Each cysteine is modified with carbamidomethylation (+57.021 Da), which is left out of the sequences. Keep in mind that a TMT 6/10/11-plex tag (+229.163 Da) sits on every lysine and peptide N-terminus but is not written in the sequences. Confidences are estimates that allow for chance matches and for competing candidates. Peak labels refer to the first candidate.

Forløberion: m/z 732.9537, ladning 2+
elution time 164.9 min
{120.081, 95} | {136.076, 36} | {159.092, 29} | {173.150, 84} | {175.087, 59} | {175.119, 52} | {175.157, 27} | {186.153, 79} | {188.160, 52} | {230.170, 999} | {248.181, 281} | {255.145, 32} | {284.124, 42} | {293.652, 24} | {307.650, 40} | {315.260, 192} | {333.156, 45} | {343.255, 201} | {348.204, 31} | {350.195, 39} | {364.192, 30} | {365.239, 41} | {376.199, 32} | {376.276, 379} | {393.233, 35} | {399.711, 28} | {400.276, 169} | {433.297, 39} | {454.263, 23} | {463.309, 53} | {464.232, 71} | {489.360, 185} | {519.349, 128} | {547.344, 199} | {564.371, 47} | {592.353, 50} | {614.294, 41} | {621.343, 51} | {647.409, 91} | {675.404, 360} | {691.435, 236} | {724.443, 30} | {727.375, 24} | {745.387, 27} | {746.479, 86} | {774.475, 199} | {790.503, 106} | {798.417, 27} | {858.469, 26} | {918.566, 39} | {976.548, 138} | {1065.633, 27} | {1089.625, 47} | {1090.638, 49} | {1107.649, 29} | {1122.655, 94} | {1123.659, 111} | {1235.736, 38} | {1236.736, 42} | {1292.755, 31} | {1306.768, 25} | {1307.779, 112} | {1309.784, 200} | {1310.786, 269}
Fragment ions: y1 = 376.276 | y2 = 489.360 | y3 = 691.435 | y4 = 790.503 | y5 = 918.566 | y6 = 1065.633 | y7 = 1122.655 | b1 = 343.255 | b2 = 400.276 | b3 = 547.344 | b4 = 675.404 | b5 = 774.475 | b6 = 976.548 | b7 = 1089.625 | a1 = 315.260 | a3 = 519.349 | a4 = 647.409 | a5 = 746.479 | prec-NH3++ = 724.443 | internal GFQ = 333.156 | Imm-F = 120.081 | Imm-W = 159.092 | cleaved tag = 230.170 | b7 13C = 1090.638 | y7 13C = 1123.659
Match: LGFQVW[+15.9949]LK
Assignment confidence: probable
PTMs: oxidation on W6
Calculated monoisotopic mass: 1463.8906 Da
Precursor mass error: +1.5 ppm
Matched intensity: 65%
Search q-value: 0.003
Residues the ladder does not order: none

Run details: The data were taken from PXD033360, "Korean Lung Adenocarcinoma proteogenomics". In terms of species, the sample is from Homo sapiens. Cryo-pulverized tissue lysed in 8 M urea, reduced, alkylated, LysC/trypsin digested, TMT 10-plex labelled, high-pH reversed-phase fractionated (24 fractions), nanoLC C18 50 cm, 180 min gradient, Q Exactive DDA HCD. Conditions of this sample: material: lung tissue; clinical group: never-smoker lung adenocarcinoma without EGFR or ALK alteration; extract: tryptic peptides, high-pH reversed-phase fraction, global proteome; fraction: 8. Digested with trypsin. Instrument = Q Exactive; fragmentation = HCD.